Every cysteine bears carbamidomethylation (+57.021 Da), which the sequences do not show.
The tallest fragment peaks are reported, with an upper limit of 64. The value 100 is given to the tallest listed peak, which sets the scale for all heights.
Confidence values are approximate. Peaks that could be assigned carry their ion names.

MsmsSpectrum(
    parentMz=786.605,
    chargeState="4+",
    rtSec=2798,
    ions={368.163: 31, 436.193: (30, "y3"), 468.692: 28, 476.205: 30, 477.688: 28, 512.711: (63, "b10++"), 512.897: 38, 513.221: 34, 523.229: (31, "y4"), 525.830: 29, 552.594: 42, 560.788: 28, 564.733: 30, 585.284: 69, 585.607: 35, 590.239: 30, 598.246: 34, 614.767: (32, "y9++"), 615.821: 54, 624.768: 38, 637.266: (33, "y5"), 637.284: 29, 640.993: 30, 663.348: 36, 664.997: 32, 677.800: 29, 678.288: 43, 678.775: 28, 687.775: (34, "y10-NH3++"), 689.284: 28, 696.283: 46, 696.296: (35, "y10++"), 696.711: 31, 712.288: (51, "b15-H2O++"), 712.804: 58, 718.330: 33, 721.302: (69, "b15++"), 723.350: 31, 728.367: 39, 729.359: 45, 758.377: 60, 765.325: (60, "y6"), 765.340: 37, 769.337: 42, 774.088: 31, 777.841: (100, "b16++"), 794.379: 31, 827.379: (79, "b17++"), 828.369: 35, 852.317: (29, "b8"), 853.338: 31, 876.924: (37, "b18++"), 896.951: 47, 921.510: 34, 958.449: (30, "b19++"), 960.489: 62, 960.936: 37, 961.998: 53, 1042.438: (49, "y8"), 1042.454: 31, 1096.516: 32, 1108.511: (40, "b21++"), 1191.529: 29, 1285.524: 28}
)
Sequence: TAHHCGMGTASTAASIVVYWNYQNSTCR (confidence 90%)
Calculated mass: 3142.3808 Da
Explained intensity: 32%
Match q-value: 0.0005
Species: Achromobacter lyticus

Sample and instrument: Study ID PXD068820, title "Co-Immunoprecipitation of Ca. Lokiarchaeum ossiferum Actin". Derived from Candidatus Lokiarchaeum ossiferum. Experimental condition: material: formaldehyde-crosslinked cell lysate; treatment: anti-Lokiactin antibody pull-down; extract: immunoprecipitation, on-bead digest. The sample was digested using trypsin. MS/MS acquired on timsTOF HT.